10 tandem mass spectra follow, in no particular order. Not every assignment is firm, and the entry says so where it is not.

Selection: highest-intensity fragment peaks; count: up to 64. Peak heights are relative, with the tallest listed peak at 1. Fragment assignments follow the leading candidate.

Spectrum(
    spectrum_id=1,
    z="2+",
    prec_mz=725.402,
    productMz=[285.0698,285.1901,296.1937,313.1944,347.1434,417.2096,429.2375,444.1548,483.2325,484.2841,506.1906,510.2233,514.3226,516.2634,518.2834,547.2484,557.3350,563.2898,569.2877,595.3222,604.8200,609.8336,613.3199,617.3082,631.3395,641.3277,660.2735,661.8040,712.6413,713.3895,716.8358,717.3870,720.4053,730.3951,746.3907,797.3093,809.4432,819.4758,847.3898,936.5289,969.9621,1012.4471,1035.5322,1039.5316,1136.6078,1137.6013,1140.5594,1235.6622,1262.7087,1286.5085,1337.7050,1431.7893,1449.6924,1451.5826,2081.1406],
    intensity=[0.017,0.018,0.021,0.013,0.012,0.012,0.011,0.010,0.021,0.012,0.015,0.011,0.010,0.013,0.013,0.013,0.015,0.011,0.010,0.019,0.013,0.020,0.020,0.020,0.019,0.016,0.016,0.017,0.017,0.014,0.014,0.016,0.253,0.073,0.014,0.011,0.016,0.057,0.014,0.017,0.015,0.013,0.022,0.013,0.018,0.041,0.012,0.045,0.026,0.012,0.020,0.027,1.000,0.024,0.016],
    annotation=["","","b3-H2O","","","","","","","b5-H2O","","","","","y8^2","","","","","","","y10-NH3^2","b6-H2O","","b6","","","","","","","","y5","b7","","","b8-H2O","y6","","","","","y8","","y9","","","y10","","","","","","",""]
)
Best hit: ITVTSEVPFSK[hydroxyisobutyryl]R
Conf.: 0.40

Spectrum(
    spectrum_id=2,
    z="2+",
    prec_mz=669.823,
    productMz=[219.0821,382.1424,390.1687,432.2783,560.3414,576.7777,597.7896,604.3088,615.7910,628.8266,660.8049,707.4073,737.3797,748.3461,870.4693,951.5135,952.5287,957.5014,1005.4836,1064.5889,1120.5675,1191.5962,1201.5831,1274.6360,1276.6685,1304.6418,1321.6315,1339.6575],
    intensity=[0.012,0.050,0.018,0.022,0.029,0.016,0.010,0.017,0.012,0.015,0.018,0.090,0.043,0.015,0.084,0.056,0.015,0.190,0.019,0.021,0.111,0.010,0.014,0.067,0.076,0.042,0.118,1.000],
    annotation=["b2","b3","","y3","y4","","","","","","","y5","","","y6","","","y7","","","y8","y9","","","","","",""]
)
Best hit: M[Oxidation]AYSYFQAK[hydroxyisobutyryl]K
Conf.: 0.85

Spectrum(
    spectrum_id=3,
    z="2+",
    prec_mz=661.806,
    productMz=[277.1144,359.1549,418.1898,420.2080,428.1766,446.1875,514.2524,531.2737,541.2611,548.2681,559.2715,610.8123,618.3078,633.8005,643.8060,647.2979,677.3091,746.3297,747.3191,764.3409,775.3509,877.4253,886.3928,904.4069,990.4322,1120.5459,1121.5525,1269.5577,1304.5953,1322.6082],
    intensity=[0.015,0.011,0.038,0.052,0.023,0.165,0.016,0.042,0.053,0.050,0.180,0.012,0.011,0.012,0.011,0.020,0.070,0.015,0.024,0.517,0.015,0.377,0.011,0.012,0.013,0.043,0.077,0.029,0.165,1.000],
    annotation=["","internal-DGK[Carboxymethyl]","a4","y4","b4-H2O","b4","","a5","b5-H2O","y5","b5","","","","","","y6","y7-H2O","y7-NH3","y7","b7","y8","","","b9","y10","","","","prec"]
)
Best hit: SDGK[Carboxymethyl]ISEQSDAK
Conf.: 0.75

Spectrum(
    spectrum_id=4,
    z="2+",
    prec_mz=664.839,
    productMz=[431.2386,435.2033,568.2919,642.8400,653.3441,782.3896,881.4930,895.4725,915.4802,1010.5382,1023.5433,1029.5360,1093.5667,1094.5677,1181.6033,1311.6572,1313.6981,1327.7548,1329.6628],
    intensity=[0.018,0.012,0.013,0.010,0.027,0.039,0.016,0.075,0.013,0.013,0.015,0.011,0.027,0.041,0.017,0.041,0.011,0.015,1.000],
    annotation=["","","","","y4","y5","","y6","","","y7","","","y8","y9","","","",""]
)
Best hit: FSAQLEK[hydroxyisobutyryl]EYK
Conf.: 0.75
Other contenders: FSAQLEKEYK[hydroxyisobutyryl] (prob. 0.15)

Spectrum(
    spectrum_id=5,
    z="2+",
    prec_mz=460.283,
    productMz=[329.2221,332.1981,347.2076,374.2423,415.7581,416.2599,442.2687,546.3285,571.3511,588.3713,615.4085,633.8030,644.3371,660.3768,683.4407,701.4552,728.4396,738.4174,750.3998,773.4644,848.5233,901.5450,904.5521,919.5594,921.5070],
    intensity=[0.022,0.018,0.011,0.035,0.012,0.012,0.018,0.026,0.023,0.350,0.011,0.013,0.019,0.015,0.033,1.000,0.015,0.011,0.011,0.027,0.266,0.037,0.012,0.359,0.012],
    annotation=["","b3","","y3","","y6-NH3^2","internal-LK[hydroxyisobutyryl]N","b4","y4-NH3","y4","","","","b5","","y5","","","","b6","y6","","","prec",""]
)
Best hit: AFLK[hydroxyisobutyryl]NLK
Conf.: 0.85

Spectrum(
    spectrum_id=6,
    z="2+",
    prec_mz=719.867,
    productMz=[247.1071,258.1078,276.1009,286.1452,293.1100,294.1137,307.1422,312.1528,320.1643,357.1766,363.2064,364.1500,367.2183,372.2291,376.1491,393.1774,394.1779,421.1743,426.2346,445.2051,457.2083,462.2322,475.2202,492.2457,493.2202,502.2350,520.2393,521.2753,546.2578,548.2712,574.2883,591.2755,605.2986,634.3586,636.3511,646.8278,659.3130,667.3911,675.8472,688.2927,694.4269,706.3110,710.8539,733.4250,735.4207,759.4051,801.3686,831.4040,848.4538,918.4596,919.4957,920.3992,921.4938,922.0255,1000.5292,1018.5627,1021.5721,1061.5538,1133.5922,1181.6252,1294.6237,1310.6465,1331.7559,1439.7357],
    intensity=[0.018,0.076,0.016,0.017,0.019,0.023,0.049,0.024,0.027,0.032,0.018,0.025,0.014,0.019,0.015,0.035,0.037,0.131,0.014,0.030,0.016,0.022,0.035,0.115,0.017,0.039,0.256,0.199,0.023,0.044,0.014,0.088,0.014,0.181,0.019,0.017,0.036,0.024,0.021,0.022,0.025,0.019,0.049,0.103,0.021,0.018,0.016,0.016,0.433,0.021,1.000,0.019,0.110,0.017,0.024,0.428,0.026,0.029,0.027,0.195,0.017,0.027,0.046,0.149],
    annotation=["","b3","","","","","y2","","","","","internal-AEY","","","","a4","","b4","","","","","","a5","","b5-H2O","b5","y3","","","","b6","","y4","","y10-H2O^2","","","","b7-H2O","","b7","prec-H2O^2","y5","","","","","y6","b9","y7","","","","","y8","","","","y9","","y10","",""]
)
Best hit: GAEYVADVLK[hydroxyisobutyryl]C[Carbamidomethyl]K
Conf.: 0.90

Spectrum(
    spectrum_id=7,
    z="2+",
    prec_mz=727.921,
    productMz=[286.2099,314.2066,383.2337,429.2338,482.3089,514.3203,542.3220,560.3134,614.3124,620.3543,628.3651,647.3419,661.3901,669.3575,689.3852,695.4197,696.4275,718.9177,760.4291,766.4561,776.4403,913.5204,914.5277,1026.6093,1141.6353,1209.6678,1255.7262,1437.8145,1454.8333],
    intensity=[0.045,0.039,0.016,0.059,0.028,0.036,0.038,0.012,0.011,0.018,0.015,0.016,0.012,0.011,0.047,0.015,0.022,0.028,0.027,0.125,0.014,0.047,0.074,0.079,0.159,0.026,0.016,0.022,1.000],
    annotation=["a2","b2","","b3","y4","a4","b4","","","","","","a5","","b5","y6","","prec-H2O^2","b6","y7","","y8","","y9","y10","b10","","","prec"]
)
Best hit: K[Lactyl]LDLFANVVHVK
Conf.: 0.90

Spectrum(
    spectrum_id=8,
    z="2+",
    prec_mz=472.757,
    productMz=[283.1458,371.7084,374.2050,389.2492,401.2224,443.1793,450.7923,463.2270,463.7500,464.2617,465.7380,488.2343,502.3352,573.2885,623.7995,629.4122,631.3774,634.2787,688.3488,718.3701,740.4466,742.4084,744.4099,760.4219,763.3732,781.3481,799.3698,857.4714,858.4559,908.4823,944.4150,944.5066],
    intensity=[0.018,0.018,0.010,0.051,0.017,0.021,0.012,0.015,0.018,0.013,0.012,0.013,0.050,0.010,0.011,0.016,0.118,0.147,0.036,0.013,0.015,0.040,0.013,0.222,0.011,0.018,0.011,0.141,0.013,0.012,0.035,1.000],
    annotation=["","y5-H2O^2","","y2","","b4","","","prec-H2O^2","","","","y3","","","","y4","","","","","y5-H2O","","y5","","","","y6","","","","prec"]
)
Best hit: SPEEIK[hydroxyisobutyryl]R
Conf.: 0.90

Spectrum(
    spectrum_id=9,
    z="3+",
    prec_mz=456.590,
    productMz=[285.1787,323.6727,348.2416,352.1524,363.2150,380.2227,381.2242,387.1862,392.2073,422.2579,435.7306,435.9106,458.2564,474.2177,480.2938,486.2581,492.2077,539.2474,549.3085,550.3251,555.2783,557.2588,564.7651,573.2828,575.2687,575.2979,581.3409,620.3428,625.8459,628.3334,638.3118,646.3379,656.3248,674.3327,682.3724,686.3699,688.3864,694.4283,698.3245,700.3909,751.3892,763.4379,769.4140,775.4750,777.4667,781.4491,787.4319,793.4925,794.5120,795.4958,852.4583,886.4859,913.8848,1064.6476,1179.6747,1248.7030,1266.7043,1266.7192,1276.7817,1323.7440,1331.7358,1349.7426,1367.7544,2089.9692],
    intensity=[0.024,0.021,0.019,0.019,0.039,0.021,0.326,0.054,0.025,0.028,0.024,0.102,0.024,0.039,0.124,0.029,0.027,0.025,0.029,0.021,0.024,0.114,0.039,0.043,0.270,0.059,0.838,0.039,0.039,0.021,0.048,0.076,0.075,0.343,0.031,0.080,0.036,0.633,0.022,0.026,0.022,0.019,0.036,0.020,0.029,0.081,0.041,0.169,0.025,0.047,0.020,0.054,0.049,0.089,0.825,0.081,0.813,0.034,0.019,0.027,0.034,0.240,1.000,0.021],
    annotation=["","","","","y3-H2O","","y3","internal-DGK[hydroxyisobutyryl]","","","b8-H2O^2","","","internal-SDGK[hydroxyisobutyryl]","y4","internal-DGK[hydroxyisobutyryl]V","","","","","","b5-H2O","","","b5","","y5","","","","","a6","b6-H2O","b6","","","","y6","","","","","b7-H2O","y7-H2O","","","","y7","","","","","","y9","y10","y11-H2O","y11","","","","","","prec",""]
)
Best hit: TSDGK[hydroxyisobutyryl]VITVPHK
Conf.: 0.85

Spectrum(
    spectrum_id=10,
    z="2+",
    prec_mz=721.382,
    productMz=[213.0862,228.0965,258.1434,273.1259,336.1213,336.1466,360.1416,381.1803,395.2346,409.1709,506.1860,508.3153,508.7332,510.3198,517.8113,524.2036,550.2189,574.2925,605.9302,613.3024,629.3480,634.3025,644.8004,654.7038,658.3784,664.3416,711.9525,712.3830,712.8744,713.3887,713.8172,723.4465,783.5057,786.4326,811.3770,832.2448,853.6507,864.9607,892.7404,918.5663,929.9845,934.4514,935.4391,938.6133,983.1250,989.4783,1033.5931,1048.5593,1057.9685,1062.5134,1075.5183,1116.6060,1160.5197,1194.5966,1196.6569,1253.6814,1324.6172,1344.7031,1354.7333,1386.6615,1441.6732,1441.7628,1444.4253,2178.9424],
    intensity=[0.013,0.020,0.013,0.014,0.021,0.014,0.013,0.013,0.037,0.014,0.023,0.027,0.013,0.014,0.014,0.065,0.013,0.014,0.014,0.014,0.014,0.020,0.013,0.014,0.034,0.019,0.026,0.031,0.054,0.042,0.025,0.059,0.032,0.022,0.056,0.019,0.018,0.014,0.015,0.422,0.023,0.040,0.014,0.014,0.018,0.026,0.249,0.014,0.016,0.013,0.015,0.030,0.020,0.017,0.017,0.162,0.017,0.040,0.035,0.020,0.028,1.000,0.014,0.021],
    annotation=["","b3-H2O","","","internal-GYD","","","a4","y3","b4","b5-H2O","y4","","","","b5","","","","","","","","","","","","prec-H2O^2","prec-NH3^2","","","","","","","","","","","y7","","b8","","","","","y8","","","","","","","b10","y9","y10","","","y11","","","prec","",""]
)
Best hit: STGYDPVK[hydroxyisobutyryl]LFTK
Conf.: 0.90

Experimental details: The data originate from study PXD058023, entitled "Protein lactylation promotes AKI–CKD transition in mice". The biological material was derived from Mus musculus. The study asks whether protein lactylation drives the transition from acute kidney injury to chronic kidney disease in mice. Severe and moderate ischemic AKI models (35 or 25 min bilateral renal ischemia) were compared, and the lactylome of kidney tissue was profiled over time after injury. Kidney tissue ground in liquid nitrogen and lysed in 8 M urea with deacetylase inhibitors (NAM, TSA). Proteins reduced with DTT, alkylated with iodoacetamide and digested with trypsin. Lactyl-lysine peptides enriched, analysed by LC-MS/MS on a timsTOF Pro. Peptides were produced with trypsin as the protease. Instrument: timsTOF Pro. Note that fragments of known charge are reported as if singly charged.